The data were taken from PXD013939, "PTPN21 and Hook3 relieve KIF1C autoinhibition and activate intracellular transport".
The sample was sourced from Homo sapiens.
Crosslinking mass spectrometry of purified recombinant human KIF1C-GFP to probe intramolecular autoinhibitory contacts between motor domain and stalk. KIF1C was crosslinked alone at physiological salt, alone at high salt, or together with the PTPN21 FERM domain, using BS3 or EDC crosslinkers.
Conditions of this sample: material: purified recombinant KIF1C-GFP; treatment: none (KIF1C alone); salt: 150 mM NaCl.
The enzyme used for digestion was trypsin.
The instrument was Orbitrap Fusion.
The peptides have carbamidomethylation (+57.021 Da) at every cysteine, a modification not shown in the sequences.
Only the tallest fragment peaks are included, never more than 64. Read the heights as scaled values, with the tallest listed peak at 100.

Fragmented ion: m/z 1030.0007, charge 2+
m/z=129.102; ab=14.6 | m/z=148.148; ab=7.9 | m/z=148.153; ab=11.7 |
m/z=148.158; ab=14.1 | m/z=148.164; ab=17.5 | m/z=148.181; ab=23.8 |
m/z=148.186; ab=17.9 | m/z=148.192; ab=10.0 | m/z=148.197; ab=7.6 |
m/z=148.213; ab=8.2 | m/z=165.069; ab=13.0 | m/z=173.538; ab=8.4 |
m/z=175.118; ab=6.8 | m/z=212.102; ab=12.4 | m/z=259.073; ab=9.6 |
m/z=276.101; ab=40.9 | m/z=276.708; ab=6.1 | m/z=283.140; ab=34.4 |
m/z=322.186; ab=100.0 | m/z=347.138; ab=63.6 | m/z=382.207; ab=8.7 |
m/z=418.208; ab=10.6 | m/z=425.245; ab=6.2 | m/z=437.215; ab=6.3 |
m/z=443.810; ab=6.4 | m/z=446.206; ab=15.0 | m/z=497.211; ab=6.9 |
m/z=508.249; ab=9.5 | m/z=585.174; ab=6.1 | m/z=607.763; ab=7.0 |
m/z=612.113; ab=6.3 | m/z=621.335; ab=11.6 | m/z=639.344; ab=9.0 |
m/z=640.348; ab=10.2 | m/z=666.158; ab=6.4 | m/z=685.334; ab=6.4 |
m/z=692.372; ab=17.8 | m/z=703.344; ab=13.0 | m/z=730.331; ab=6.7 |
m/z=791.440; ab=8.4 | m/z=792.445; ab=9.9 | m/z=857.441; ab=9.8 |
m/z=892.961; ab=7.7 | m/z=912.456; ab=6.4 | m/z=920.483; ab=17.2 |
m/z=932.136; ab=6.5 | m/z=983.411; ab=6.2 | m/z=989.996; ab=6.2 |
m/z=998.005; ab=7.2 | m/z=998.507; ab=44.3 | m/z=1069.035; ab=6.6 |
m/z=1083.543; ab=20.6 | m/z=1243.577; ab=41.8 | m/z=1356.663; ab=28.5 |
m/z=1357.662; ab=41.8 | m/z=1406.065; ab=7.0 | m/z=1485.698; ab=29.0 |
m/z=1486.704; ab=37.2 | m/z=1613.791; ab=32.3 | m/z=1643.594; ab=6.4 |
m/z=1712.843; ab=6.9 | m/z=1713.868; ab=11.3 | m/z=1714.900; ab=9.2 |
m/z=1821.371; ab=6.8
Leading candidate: M[+15.9949]QAVKEICYEVALADFR
Est. probability: 0.99
PTMs: oxidation on M1 | Molecular formula: C90H143N23O28S2 | Calculated monoisotopic mass: 2057.9914 Da | Precursor error: -2.2 ppm | Share of listed intensity explained: 64% | Bond coverage: 15 of 16 | Protein match: Kinesin-like protein KIF1C (KIF1C, O43896) | Species: Homo sapiens | Observed mass: 2057.987 Da
Identified fragments: 175.118 [y_1], 212.102 [b_2-CH4SO], 259.073 [b_2-NH3], 276.101 [b_2], 283.140 [b_3-CH4SO], 322.186 [y_2], 347.138 [b_3], 382.207 [b_4-CH4SO], 418.208 [a_4], 437.215 [y_3], 446.206 [b_4], 508.249 [y_4], 621.335 [y_5], 639.344 [b_6-CH4SO], 685.334 [b_6-H2O], 692.372 [y_6], 703.344 [b_6], 791.440 [y_7], 912.456 [b_8-CH4SO], 920.483 [y_8], 998.005 [precursor-CH4SO++], 1083.543 [y_9], 1243.577 [y_10], 1356.663 [y_11], 1357.662 [y_11 isotope], 1485.698 [y_12], 1486.704 [y_12 isotope], 1613.791 [y_13]